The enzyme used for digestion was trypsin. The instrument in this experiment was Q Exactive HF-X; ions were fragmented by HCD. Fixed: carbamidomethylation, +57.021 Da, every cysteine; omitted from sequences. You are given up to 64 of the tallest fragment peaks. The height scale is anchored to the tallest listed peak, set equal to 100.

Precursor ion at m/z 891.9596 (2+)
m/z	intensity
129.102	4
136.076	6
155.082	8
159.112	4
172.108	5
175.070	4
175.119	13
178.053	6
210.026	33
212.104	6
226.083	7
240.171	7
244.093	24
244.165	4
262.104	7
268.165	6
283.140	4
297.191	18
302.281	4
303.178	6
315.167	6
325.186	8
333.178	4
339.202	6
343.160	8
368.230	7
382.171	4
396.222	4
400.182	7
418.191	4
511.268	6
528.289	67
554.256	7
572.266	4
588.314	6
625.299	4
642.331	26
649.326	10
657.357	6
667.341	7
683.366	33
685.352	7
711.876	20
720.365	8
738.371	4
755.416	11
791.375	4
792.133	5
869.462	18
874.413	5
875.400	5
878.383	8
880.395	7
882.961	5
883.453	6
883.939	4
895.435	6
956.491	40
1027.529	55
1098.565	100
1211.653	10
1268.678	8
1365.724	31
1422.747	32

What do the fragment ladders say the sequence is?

Precursor m/z 891.9596 at 2+ works out to 1781.905 Da neutral mass.

Reading the y ions from the C-terminus, with water plus a proton (19.018) as the start:
y1 175.119: +156.101 = R
y2 303.178: +128.059 = Q
y4 528.289: +225.111 = maybe P + Q; order not shown
y5 642.331: +114.042 = N
y6 755.416: +113.085 = L/I
y7 869.462: +114.046 = N
y8 956.491: +87.029 = S
y9 1027.529: +71.038 = A
y10 1098.565: +71.036 = A
y11 1211.653: +113.088 = L/I
y12 1268.678: +57.025 = G
y13 1365.724: +97.046 = P
y14 1422.747: +57.023 = G
Taking the last y ion from MH+ leaves 360.16 = residues not identified by this step

b series, N-terminal residue first, counted from a proton (1.007):
b2 175.070: +174.063 = maybe S + S
b3 262.104: +87.034 = S
b? 418.191: +156.087 = maybe R, or G + V; order not shown
b? 572.266: +154.075 = maybe G + P; order not shown
b? 685.352: +113.086 = L/I

Between the cleavages of b 262.104 and y 1422.747, by the precursor mass: 99.07 = V

The steps fix <174.063>SVGPGLAASNLN<225.111>QR, where a mass stands for residues that they leave open. L = Leu or Ile.

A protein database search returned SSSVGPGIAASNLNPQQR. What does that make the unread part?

SS accounts for the 174.063 gap (calc. 174.064).
PQ accounts for the 225.111 gap (calc. 225.111).
Peptide mass: 1781.902 Da (calculated).

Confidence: confident, 99%
Ions assigned:
155.082,int(GP)
175.070,b2
175.119,y1
212.104,int(NP)
244.093,b3-H2O
262.104,b3
268.165,int(PGI)
303.178,y2
315.167,int(SNL)
325.186,int(LNP)
339.202,int(PGIA)
343.160,b4-H2O
400.182,b5-H2O
418.191,b5
511.268,y4-NH3
528.289,y4
554.256,b7-H2O
572.266,b7
642.331,y5
657.357,a8
667.341,b8-H2O
683.366,y13 2+
685.352,b8
711.876,y14 2+
755.416,y6
869.462,y7
882.961,precursor-H2O 2+
883.453,precursor-NH3 2+
956.491,y8
1027.529,y9
1098.565,y10
1211.653,y11
1268.678,y12
1365.724,y13
1422.747,y14